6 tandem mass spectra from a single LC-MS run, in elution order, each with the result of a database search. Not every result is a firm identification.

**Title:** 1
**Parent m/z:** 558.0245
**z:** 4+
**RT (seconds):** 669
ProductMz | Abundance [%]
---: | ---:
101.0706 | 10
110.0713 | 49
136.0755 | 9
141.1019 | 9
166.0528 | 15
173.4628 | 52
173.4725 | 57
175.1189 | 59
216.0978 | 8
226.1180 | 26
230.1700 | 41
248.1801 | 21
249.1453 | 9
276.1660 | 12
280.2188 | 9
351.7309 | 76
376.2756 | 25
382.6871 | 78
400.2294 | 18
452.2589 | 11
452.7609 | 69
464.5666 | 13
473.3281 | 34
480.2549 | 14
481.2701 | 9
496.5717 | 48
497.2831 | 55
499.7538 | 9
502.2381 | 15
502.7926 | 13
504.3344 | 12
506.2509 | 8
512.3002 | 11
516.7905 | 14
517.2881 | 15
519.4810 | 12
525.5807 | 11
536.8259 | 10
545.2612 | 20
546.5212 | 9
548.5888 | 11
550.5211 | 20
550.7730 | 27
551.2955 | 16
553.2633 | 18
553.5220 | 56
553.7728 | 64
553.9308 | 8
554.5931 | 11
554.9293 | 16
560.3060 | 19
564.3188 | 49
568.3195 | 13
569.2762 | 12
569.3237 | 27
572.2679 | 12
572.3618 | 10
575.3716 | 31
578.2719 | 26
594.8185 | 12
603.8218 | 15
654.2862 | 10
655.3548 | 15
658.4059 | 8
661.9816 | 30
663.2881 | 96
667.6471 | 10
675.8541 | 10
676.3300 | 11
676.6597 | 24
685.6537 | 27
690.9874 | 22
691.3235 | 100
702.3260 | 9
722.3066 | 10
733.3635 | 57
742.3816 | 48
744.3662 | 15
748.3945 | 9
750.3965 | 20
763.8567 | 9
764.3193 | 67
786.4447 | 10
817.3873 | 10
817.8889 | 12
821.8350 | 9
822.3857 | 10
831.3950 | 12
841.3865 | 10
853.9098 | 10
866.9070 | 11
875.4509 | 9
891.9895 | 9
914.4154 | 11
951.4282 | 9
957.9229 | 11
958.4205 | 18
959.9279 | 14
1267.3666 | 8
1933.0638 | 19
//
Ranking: {"[+229.1629]-K[+229.1629]DSDGASSSGDSSAPPGAR and a sodium ion in place of a proton (+21.982 Da), position not fixed by the fragments": "90%"}
Protein match: Putative phosphatidylinositol transporter protein (CTHT_0017550, G0S2K5)
Protein's organism: Chaetomium thermophilum
Identified fragments: 663.2881 y15^2+; 351.7309 b2^2+; 452.7609 b4^2+; 764.3193 y17^2+; 553.7728 prec-NH3^4+; 175.1189 y1; 553.5220 prec-H2O^4+; 497.2831 y5; 742.3816 y8; 230.1700 whole tag; 226.1180 internal PGA; 560.3060 b7^2+; 400.2294 y4; 551.2955 y6-NH3; 517.2881 b6^2+ isotope; 655.3548 y7; 603.8218 b8^2+; 516.7905 b6^2+; 480.2549 y5-NH3; 568.3195 y6; 831.3950 b13^2+; 594.8185 b8-H2O^2+; 866.9070 b14^2+; 675.8541 b10^2+; 654.2862 y15-H2O^2+; 822.3857 b13-H2O^2+; 821.8350 y18^2+; 481.2701 b5^2+; 249.1453 y5^2+; 216.0978 internal GAS

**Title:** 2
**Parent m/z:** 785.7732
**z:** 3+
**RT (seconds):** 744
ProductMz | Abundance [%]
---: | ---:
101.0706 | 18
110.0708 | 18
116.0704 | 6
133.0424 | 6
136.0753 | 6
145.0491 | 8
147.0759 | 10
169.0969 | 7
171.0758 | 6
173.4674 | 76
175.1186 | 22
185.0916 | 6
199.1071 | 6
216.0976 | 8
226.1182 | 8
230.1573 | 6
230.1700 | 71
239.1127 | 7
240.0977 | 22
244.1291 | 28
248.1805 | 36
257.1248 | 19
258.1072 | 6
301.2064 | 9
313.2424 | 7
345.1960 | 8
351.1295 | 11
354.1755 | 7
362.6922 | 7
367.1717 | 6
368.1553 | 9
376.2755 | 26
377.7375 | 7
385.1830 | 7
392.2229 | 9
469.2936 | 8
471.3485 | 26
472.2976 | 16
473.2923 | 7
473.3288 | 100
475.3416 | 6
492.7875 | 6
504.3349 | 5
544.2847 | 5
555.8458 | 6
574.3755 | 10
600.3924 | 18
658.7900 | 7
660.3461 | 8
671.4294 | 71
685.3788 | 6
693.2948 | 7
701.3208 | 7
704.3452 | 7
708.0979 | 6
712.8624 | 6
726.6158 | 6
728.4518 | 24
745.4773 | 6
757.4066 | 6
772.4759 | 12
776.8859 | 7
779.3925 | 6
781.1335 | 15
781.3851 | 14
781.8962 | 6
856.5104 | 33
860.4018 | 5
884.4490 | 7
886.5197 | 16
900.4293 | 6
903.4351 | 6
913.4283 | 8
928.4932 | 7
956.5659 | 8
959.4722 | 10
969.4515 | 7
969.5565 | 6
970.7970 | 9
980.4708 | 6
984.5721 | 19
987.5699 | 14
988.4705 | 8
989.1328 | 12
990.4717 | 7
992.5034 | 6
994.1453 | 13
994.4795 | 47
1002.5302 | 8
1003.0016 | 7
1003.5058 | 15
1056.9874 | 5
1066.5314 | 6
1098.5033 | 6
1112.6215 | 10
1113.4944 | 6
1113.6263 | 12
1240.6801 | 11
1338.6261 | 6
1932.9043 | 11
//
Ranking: {"K[+229.1629]LEQQQQQQTNTPTPK[+229.1629]": "99%"}
Precursor mass error: +0.8 ppm
Protein match: Putative transcription elongation factor (CTHT_0060860, G0SF55)
Protein's organism: Chaetomium thermophilum
Identified fragments: 473.3288 y2; 230.1700 whole tag; 671.4294 y4; 856.5104 b5; 471.3485 b2; 376.2755 y1; 728.4518 b4; 984.5721 b6; 101.0706 imm(Q); 600.3924 b3; 886.5197 y6; 987.5699 y7; 772.4759 y5; 1113.6263 b7 isotope; 1240.6801 b8; 1112.6215 b7; 574.3755 y3; 377.7375 y5-H2O^2+; 385.1830 internal QQQ; 969.5565 y7-H2O; 492.7875 b6^2+

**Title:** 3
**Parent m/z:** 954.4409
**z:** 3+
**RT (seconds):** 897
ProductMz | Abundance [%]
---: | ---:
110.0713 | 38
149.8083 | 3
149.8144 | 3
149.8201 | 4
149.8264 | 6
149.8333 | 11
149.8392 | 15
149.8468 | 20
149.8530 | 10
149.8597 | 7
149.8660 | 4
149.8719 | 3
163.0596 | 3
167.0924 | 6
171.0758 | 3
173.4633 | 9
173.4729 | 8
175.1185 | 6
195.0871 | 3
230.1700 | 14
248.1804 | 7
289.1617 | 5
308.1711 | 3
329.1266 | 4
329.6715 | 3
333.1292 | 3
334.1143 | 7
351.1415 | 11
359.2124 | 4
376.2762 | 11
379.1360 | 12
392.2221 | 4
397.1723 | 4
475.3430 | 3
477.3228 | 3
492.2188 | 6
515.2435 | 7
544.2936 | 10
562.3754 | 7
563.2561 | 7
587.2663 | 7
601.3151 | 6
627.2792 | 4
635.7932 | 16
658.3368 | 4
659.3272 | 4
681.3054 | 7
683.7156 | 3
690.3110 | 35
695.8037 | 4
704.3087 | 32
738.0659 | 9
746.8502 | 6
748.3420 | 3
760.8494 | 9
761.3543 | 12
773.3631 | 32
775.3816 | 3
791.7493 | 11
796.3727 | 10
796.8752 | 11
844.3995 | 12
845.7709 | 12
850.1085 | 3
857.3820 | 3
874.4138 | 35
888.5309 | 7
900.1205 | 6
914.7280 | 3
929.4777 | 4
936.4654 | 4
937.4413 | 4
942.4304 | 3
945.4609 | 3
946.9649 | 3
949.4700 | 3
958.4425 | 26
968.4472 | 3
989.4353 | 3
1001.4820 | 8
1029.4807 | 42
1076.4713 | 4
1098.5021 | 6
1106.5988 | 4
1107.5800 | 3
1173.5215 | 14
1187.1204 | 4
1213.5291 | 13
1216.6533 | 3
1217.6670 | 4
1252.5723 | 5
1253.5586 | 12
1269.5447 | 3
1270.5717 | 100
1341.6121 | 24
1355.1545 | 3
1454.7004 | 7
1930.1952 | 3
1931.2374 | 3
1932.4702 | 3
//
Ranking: {"[+229.1629]-EGGAGGDANAS[-18.0106]DGHLAPPSDGSAGNAQNR": "85%"}
Precursor mass error: +3.0 ppm
Protein match: Eukaryotic translation initiation factor 2A (CTHT_0017410, G0S2J1)
Protein's organism: Chaetomium thermophilum
Identified fragments: 1029.4807 b10; 110.0713 imm(H); 874.4138 y9; 704.3087 b14^2+; 773.3631 b7; 958.4425 b9; 1341.6121 y14; 635.7932 y13^2+; 230.1700 whole tag; 1173.5215 y12; 1213.5291 b12; 761.3543 b15^2+ isotope; 379.1360 internal S[-18.0106]DGH; 844.3995 b8; 1253.5586 y13-NH3; 796.8752 b16^2+ isotope; 544.2936 b4; 796.3727 b16^2+; 760.8494 b15^2+; 1001.4820 a10; 587.2663 y12^2+; 1454.7004 y15; 601.3151 b5; 167.0924 internal GH-CO; 175.1185 y1; 1098.5021 b11; 1252.5723 y13-H2O; 289.1617 y2; 1076.4713 y11; 658.3368 b6; 397.1723 internal PPSD; 627.2792 y13-NH3^2+; 659.3272 y6; 359.2124 b1; 989.4353 y10; 308.1711 internal GHL; 195.0871 internal GH; 857.3820 y9-NH3

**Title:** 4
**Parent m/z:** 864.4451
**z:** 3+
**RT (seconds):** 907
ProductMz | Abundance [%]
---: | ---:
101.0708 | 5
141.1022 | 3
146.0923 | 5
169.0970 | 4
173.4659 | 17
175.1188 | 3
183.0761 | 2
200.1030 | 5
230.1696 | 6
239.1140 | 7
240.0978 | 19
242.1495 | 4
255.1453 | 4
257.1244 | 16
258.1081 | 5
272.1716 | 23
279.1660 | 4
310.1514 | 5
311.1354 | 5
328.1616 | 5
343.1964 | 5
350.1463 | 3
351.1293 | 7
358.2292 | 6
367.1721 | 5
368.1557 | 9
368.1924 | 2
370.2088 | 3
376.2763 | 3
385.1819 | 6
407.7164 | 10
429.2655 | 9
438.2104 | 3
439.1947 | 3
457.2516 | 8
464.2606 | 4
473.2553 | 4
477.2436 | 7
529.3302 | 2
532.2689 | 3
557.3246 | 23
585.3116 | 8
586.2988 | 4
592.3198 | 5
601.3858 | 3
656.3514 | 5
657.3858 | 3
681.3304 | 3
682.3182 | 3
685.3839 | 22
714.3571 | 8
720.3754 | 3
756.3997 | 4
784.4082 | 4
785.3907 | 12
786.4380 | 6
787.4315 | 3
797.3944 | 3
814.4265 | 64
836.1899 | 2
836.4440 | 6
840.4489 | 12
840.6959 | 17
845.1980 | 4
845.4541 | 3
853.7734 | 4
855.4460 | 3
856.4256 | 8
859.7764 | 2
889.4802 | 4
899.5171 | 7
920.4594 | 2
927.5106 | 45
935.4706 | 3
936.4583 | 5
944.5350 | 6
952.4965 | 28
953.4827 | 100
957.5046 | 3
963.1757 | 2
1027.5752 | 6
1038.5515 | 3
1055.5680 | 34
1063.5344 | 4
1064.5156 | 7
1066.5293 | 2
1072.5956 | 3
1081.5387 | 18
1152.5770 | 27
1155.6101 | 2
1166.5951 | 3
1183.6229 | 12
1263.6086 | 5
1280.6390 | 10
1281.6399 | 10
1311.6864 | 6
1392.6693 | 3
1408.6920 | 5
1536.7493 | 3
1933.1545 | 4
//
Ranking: {"[+229.1629]-QAQQELQQQQAQPAAQ[+0.9840]QGQPR": "60%", "[+229.1629]-QAQQELQQQQAQPAAQQ[+0.9840]GQPR": "35%"}
The site of the modification is ambiguous.
Protein match: ATP-dependent RNA helicase DHH1 (CTHT_0018310, G0S2S5)
Protein's organism: Chaetomium thermophilum
Identified fragments for the leading candidate: 953.4827 y9; 814.4265 b5; 927.5106 b6; 1055.5680 b7; 1152.5770 y11; 557.3246 b3; 272.1716 y2; 685.3839 b4; 240.0978 internal QE-H2O; 1081.5387 y10; 257.1244 internal QQ; 785.3907 y7; 1183.6229 b8; 1281.6399 y12 isotope; 1280.6390 y12; 429.2655 b2; 457.2516 y4; 856.4256 y8; 714.3571 y6; 585.3116 y5; 899.5171 a6; 1064.5156 y10-NH3; 477.2436 y9^2+; 1027.5752 a7; 358.2292 b1; 385.1819 internal QQQ; 230.1696 whole tag; 1311.6864 b9; 936.4583 y9-NH3; 328.1616 internal AQQ; 258.1081 internal QE; 101.0708 imm(Q); 1263.6086 y12-NH3; 200.1030 internal AQ; 1408.6920 y13; 255.1453 y2-NH3; 242.1495 internal LQ; 169.0970 internal PA; 175.1188 y1; 1536.7493 y14; 141.1022 internal PA-CO; 1166.5951 b8-NH3; 797.3944 b5-NH3; 370.2088 internal LQQ; 1038.5515 b7-NH3; 657.3858 a4; 529.3302 a3; 368.1924 internal AQPA

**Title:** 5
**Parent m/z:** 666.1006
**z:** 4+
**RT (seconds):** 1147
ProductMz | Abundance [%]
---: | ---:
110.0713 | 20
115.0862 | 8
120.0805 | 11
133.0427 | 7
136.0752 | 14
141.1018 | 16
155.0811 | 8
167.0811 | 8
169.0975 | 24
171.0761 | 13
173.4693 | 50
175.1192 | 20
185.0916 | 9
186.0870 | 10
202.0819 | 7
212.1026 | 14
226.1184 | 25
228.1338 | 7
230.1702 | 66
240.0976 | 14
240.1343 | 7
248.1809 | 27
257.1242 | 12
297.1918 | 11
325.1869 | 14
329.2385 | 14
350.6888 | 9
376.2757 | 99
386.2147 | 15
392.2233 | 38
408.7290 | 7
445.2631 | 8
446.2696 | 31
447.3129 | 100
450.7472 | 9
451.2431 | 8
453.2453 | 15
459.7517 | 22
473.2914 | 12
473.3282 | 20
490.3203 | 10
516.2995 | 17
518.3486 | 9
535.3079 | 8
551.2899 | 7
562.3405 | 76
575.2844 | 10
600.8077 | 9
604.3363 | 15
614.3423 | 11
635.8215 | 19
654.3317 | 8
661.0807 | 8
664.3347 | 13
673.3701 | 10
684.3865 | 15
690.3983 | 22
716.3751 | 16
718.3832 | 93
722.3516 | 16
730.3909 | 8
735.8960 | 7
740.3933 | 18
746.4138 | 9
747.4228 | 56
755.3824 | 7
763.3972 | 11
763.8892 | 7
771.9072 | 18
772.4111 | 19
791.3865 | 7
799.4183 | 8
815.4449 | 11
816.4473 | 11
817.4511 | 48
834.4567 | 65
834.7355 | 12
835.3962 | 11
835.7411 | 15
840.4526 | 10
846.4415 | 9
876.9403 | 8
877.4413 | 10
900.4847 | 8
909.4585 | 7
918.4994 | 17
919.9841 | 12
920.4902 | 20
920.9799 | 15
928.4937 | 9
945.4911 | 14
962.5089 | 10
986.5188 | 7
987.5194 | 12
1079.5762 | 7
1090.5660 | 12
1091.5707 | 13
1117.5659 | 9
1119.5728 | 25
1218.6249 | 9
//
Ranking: {"[+229.1629]-VN[+0.9840]GTNVTSNPAGVQQQSGQDAK[+229.1629] at M+2": "65%", "[+229.1629]-VNGTN[+0.9840]VTSNPAGVQQQSGQDAK[+229.1629] at M+2": "25%"}
Protein match: Cation-transporting ATPase-like protein (CTHT_0032200, G0S4Z4)
Protein's organism: Chaetomium thermophilum
Identified fragments for the leading candidate: 447.3129 y2; 376.2757 y1; 562.3405 y3; 230.1702 whole tag; 834.4567 y6; 747.4228 y5; 817.4511 y6-H2O isotope; 226.1184 internal PAG; 690.3983 y4; 772.4111 y13^2+ isotope; 771.9072 y13^2+; 716.3751 b5; 453.2453 internal PAGVQ; 329.2385 b1; 325.1869 internal PAGV; 945.4911 y7-NH3; 1091.5707 y8 isotope; 473.2914 a3; 1090.5660 y8; 816.4473 y6-H2O; 815.4449 b6; 763.3972 y13-NH3^2+; 673.3701 y4-NH3; 962.5089 y7; 1218.6249 y9; 1117.5659 b9; 600.8077 y9-H2O^2+; 730.3909 y5-NH3; 408.7290 y6-H2O^2+; 228.1338 internal AGV

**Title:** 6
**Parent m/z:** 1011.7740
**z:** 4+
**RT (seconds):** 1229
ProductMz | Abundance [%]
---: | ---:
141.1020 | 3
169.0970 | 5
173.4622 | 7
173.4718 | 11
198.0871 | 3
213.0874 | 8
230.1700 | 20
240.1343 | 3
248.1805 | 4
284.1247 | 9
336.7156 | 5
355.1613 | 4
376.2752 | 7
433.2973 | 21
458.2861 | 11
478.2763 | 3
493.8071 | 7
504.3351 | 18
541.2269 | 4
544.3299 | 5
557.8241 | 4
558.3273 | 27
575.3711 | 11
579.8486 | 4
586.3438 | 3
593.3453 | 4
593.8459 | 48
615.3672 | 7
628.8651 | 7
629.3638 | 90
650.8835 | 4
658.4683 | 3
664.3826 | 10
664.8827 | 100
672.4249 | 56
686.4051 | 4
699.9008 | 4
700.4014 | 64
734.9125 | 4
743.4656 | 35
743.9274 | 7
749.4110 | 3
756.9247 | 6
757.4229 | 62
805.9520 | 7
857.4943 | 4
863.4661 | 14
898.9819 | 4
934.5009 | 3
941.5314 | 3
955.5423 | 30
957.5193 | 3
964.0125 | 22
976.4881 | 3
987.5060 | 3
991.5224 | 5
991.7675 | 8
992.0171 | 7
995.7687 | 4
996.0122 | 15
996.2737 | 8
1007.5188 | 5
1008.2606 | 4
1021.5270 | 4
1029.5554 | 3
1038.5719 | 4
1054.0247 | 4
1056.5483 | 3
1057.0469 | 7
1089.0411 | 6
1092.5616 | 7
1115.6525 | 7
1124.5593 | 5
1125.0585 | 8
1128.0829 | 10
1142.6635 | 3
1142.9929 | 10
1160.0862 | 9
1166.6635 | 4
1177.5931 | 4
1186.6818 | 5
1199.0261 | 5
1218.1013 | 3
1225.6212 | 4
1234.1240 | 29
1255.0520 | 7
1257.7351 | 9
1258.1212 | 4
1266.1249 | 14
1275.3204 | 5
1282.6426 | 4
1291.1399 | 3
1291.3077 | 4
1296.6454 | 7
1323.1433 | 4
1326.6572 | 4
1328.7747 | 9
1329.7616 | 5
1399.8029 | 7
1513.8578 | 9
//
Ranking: {"[+229.1629]-AK[+229.1629]QEAEAAAANPDAAAN[+0.9840]GTK[+229.1629]DEEM[+15.9949]PDAPAAGK[+229.1629]": "95%"}
Precursor mass error: +2.6 ppm
Protein match: Uncharacterized protein (CTHT_0029880, G0S8H3)
Protein's organism: Chaetomium thermophilum
Identified fragments: 664.8827 b9^2+; 629.3638 b8^2+; 700.4014 b10^2+; 757.4229 b11^2+; 672.4249 y5; 593.8459 b7^2+; 743.4656 y6; 955.5423 y8; 1234.1240 y21-CH4SO^2+; 558.3273 b6^2+; 964.0125 y15-CH4SO^2+; 433.2973 y2; 230.1700 whole tag; 504.3351 y3; 996.0122 y15^2+; 863.4661 b13^2+; 1266.1249 y21^2+; 575.3711 y4; 458.2861 b4^2+; 1128.0829 y19-CH4SO^2+; 1328.7747 b9; 1257.7351 b8; 284.1247 internal PDA; 1513.8578 b11; 1160.0862 y19^2+; 1125.0585 y18^2+ isotope; 213.0874 internal PD; 493.8071 b5^2+; 1092.5616 y18-CH4SO^2+; 1399.8029 b10; 805.9520 b12^2+; 1115.6525 b6; 1057.0469 y17-CH4SO^2+; 615.3672 internal K[+229.1629]QE; 376.2752 y1; 1089.0411 y17^2+; 1186.6818 b7; 336.7156 y5^2+; 1007.5188 prec-NH3^4+; 169.0970 internal AP; 1124.5593 y18^2+; 1323.1433 y22^2+; 995.7687 prec-CH4SO^4+; 898.9819 b14^2+; 541.2269 internal PDAAAN[+0.9840]; 355.1613 internal PDAA; 686.4051 internal K[+229.1629]QEA; 240.1343 internal APA; 1291.1399 y22-CH4SO^2+; 934.5009 b15^2+; 658.4683 b2; 987.5060 y15-NH3^2+; 478.2763 y8^2+; 141.1020 internal AP-CO

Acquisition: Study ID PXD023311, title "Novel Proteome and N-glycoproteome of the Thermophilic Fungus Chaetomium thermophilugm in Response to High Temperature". Species sampled: Thermochaetoides thermophila. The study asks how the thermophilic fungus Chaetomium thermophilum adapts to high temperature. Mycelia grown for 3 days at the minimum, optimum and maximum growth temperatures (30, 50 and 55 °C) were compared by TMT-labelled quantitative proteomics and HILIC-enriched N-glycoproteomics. Mycelium ground in liquid nitrogen, phenol extraction, trypsin digestion, TMT-10plex labelling, high-pH reversed-phase fractionation; HILIC glycopeptide enrichment with PNGase F deglycosylation; nanoLC-MS/MS data-dependent acquisition on Orbitrap. The sample: strain: CGMCC 3.17990; material: mycelium; medium: CCM medium; time: 3 days growth; temperature: 30, 50 and 55 °C mixed in one TMT set; fraction: 2. For digestion, trypsin was used. The measurements used Q Exactive Plus as the mass spectrometer and HCD for fragmentation.